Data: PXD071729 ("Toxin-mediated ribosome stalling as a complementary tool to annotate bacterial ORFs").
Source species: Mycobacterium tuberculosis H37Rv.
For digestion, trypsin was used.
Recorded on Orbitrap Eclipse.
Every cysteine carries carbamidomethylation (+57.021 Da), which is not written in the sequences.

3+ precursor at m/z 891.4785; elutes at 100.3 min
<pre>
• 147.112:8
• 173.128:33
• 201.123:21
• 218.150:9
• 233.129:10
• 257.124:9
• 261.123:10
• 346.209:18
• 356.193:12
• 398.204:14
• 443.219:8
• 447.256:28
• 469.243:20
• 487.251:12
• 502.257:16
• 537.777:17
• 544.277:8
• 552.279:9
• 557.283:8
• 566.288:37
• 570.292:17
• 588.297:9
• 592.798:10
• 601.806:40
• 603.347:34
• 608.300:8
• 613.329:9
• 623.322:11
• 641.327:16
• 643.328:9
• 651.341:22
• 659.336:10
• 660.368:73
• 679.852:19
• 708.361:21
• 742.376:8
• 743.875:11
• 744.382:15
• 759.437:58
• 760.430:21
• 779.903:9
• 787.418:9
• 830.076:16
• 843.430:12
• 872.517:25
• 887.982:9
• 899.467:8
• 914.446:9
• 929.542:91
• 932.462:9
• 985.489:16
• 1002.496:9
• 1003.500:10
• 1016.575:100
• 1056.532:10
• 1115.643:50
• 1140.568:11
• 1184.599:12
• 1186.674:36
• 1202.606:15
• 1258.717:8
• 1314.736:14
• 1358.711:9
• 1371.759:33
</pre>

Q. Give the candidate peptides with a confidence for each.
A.
1. TVSGAATATTAAAGAVGGAAVSGIVGGVTGAAK (confidence 99%)

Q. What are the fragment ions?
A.
| m/z | ion |
|---|---|
| 1016.575 | y12 |
| 929.542 | y11 |
| 660.368 | y8 |
| 759.437 | y9 |
| 1115.643 | y13 |
| 1186.674 | y14 |
| 603.347 | y7 |
| 1371.759 | y17 |
| 173.128 | a2 |
| 447.256 | y5 |
| 872.517 | y10 |
| 201.123 | b2 |
| 469.243 | b6-H2O |
| 346.209 | y4 |
| 570.292 | b7-H2O |
| 985.489 | b12-H2O |
| 641.327 | b8-H2O |
| 1202.606 | b15 |
| 1314.736 | y16 |
| 398.204 | b5-H2O |
| 1184.599 | b15-H2O |
| 843.430 | b10-H2O |
| 487.251 | b6 |
| 1003.500 | b12 |
| 1056.532 | b13-H2O |
| 659.336 | b8 |
| 588.297 | b7 |
| 932.462 | b11 |
| 257.124 | internal-GGAA |
| 218.150 | y2 |
| 147.112 | y1 |
| 742.376 | b9-H2O |